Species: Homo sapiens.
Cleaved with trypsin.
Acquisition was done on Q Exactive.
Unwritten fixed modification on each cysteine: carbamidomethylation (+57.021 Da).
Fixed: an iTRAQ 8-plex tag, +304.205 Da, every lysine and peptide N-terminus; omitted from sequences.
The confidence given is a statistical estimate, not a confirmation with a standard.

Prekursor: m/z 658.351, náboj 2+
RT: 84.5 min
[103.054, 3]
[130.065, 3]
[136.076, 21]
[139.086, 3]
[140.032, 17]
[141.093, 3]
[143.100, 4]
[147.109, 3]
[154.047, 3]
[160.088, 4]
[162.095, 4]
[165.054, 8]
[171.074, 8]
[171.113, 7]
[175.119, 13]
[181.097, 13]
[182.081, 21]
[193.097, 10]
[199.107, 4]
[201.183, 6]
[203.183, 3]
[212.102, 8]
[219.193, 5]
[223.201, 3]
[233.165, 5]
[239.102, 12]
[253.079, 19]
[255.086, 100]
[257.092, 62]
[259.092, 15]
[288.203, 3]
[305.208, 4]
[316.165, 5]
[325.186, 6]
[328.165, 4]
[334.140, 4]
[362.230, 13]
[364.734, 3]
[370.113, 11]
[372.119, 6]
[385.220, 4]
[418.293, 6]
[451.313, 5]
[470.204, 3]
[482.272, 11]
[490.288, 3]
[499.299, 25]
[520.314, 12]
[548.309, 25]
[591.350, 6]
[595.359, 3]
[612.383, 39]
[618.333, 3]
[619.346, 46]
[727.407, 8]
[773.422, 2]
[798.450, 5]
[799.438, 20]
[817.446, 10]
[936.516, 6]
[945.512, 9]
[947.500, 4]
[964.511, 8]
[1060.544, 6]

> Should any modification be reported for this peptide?
The answer is no.

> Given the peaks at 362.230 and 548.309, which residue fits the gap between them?
Gap 186.079: tryptophan (W), residue mass 186.079.

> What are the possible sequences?
* GWAPTFLGY	high

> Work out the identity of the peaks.
| m/z | ion |
|---|---|
| 619.346 | b(3)+ |
| 548.309 | b(2)+ |
| 182.081 | y(1)+ |
| 136.076 | imm Y |
| 799.438 | b(5)-H2O+ |
| 362.230 | b(1)+ |
| 520.314 | a(2)+ |
| 239.102 | y(2)+ |
| 817.446 | b(5)+ |
| 964.511 | b(6)+ |
| 591.350 | a(3)+ |
| 936.516 | a(6)+ |
| 305.208 | intact tag |